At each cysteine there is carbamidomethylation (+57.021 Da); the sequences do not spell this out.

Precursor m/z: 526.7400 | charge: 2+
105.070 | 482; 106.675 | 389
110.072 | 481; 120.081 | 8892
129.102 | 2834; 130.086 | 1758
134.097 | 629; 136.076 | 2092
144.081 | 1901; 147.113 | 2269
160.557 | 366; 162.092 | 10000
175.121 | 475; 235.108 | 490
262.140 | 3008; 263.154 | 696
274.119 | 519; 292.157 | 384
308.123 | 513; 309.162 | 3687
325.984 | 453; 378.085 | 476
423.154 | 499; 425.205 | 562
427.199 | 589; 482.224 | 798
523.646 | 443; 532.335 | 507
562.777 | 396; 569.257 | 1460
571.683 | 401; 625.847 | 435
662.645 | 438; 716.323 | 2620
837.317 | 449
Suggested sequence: (+42.01)-FFFSGYDK
Est. probability: 99%
Modified residues: acetylation on the N-terminus | Molecular formula: C53H65N9O14 | Matched intensity: 79% | Bonds covered: 6 of 7 | Species: Homo sapiens | Order taken from the database: F1-F2
Fragment matches: {"147.113": "y1", "262.140": "y2", "425.205": "y3", "482.224": "y4", "569.257": "y5", "716.323": "y6", "129.102": "y1-18", "130.086": "y1-17", "162.092": "a1", "309.162": "a2", "235.108": "int FS", "308.123": "int SGY", "423.154": "int SGYD", "120.081": "Imm-F", "136.076": "Imm-Y"}

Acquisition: Organism of origin: Homo sapiens. Sample conditions: material: ejaculated spermatozoa. Peptides were generated by digestion with trypsin. The technique used to fragment the peptides was HCD.